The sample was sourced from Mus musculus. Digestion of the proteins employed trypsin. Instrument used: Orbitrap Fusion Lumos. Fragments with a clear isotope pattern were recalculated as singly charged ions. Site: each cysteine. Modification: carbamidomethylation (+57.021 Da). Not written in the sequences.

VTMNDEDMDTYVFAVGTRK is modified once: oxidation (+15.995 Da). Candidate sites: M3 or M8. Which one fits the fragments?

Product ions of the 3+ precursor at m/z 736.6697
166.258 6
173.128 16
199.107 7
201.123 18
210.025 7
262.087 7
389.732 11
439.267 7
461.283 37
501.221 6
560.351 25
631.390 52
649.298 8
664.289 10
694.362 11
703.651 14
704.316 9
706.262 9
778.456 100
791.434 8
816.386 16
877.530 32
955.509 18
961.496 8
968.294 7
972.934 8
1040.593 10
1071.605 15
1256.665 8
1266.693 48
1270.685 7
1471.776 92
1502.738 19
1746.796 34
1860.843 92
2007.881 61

So it is M3: VTM[Oxidation]NDEDMDTYVFAVGTRK. The signal assigned to y13 at 1502.738, y15 at 1746.796 and y16 at 1860.843 is compatible with M3 and not with M8.

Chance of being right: 99%
Explained peaks: 173.128 is a2, 201.123 is b2, 262.087 is int M[Oxidation]N, 389.732 is y7²⁺, 439.267 is y8²⁺, 461.283 is y4, 560.351 is y5, 631.390 is y6, 694.362 is y12²⁺, 703.651 is y18³⁺, 778.456 is y7, 816.386 is y14²⁺, 877.530 is y8, 1040.593 is y9, 1256.665 is y11, 1502.738 is y13, 1746.796 is y15, 1860.843 is y16, 2007.881 is y17